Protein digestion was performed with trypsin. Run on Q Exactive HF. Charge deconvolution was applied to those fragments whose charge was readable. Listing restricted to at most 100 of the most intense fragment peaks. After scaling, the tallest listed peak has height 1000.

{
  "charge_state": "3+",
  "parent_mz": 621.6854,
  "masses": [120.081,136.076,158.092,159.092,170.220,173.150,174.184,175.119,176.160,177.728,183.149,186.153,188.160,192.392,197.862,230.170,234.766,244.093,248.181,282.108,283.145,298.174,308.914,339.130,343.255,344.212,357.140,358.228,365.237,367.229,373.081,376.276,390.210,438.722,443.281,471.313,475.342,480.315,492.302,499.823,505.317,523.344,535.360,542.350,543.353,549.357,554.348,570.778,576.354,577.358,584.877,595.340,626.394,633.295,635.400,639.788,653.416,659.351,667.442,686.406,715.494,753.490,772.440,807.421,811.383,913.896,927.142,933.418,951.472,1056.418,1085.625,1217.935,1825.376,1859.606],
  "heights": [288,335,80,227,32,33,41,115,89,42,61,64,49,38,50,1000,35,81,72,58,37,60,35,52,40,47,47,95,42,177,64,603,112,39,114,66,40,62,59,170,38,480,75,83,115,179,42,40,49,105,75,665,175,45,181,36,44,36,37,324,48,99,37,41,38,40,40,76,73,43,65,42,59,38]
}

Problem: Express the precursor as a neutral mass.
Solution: A neutral mass of 1862.034 Da follows from (m/z − 1.00728) × 3.

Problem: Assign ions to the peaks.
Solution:
* 120.081 = immonium F
* 136.076 = immonium Y
* 230.170 = whole tag
* 298.174 = b3++
* 357.140 = int(PDSG)
* 367.229 = b1
* 376.276 = y1
* 438.722 = b6-H2O++
* 480.315 = b2
* 523.344 = y2
* 595.340 = b3
* 686.406 = y3
* 807.421 = b5
* 951.472 = b7

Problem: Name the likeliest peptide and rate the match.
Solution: [TMT6plex]-HIDPDSGLIYFK[TMT6plex] (secure)